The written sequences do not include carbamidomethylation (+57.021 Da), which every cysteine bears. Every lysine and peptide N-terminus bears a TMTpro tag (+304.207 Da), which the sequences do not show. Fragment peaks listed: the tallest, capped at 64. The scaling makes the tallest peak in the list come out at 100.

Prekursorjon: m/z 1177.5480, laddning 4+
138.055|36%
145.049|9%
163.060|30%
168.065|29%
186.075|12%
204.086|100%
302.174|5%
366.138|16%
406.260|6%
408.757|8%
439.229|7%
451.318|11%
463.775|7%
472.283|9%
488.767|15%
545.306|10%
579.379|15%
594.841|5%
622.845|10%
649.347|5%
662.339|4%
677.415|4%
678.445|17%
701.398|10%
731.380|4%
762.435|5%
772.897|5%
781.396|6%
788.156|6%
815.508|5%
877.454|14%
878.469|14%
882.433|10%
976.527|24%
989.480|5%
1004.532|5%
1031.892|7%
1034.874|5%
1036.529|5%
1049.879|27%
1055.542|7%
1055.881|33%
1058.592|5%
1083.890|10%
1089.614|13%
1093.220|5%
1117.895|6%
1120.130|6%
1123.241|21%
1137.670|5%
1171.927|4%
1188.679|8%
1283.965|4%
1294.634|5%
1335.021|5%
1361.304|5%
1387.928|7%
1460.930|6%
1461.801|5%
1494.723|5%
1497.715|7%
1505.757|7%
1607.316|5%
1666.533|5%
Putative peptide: TENLDVIVNVSDTESWDQHVQK, glycosylated (about 1541 Da of glycan, composition uncertain), taking the precursor as the M+2 isotope peak
Confidence: 90%
Runners-up: none
Neutral mass: 4706.163 Da
Ions assigned: 451.32 = y(1) +K; 579.38 = y(2) +Q; 678.45 = y(3) +V; 815.51 = y(4) +H; 472.28 = y(5)(2+) +Q; 1058.59 = y(6) +D; 622.85 = y(7)(2+) +W; 781.40 = y(10)(2+) +TES; 882.43 = y(12)(2+) +SD; 406.26 = b(1) +T; 649.35 = b(3) +EN; 762.44 = b(4) +L; 877.45 = b(5) +D; 976.53 = b(6) +V; 1089.61 = b(7) +I; 1188.68 = b(8) +V; 463.78 = y(5)-17(2+); 772.90 = y(10)-17(2+); 138.06 = HexNAc fragment; 168.07 = HexNAc-2H2O; 186.08 = HexNAc-H2O; 204.09 = HexNAc; 366.14 = HexHexNAc; 1055.54 = Y0(3+); 1123.24 = Y1(3+)

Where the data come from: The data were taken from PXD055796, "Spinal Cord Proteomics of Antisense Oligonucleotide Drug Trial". Species: Homo sapiens. Experimental condition: run type: fraction series; material: spinal cord tissue; extract: high-pH reversed-phase peptide fraction; fraction: 62. The digesting enzyme was trypsin. Instrument: Orbitrap Astral (fragmentation by HCD).